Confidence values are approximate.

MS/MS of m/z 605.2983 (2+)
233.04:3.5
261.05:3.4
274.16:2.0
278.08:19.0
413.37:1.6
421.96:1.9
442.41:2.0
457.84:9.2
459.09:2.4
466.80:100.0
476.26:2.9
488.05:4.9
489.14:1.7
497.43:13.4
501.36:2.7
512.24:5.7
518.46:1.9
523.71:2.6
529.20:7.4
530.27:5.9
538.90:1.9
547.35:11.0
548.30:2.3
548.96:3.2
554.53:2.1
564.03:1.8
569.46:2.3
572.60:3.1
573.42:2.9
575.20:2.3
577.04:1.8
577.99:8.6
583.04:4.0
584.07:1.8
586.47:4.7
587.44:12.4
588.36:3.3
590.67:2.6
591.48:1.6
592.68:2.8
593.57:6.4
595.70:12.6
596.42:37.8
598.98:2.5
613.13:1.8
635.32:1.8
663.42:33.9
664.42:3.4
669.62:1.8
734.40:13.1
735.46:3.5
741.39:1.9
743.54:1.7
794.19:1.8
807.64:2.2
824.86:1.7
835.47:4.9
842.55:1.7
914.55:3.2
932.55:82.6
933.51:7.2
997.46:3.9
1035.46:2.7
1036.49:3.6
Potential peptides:
#1 YNPTAPYEVR - 0.99
Modifications: none
Theoretical neutral mass: 1208.5826 Da
Precursor error: -0.4 ppm
Matched intensity: 68%
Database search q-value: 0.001
Neutral mass: 1208.582 Da
Residues whose order the peaks leave open: Y1-N2, P6-V9
Ion assignments:
261.05	b(2)-NH3
278.08	b(2)
457.84	y(8)-H2O 2+
466.80	y(8) 2+
476.26	b(4)
529.20	b(5)-H2O
547.35	b(5)
596.42	precursor-H2O 2+
663.42	y(5)
664.42	y(5) isotope
734.40	y(6)
735.46	y(6) isotope
835.47	y(7)
914.55	y(8)-H2O
932.55	y(8)
933.51	y(8) isotope
1035.46	b(9)

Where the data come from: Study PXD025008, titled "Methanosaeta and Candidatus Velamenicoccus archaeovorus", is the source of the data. Recorded for this sample: run type: fraction series; organism: Methanosaeta and Candidatus Velamenicoccus archaeovorus (enrichment culture); material: cells; medium: methanogenic medium with limonene as carbon source; fraction: gel slice 10. The proteins had been digested by trypsin. Tandem mass spectra were obtained on LTQ Orbitrap Velos by means of CID fragmentation. Fragments were measured at unit resolution, so match them within 0.5 m/z.